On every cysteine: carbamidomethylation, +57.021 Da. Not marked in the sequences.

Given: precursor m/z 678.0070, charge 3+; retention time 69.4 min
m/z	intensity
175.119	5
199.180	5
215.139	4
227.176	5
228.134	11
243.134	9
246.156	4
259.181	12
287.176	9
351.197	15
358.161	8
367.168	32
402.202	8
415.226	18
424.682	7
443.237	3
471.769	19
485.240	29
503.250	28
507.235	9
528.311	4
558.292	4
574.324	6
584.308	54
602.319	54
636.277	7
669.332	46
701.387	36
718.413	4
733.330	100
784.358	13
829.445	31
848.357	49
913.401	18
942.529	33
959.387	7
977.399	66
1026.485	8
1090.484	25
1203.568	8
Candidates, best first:
* [Delta:H(2)C(2)]-FLDTVVQLLEDPENM[Oxidation]AR - 0.85
PTMs: an acetaldehyde adduct on the N-terminus and oxidation on M15; Protein match: Condensin complex subunit 1 (dpy-28, Q9U2M1); Location: 248-264; Species: Caenorhabditis elegans; Measured neutral mass: 2030.999 Da; Order taken from the database: F1-L2, N14-M15
Peak identities: 175.119 = y1, 246.156 = y2, 507.235 = y4, 636.277 = y5, 733.330 = y6, 367.168 = y6(2+), 848.357 = y7, 424.682 = y7(2+), 977.399 = y8, 1090.484 = y9, 1203.568 = y10, 287.176 = b2, 402.202 = b3, 503.250 = b4, 602.319 = b5, 701.387 = b6, 829.445 = b7, 942.529 = b8, 443.237 = y4-CH4SO, 669.332 = y6-CH4SO, 358.161 = y6-H2O(2+), 784.358 = y7-CH4SO, 913.401 = y8-CH4SO, 959.387 = y8-H2O, 1026.485 = y9-CH4SO, 485.240 = b4-H2O, 584.308 = b5-H2O, 259.181 = a2, 574.324 = a5, 199.180 = int(LL-CO), 215.139 = int(LE-CO), 227.176 = int(LL), 228.134 = int(VQ), 243.134 = int(LE)

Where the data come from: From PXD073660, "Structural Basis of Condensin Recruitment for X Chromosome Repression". The specimen is from Caenorhabditis elegans. Conditions of this sample: treatment: BS3 cross-linking; dose: 0.5 mM BS3; extract: in-gel trypsin digest of cross-linked bands. Proteins were cut into peptides with trypsin. Spectrometer: Orbitrap Ascend.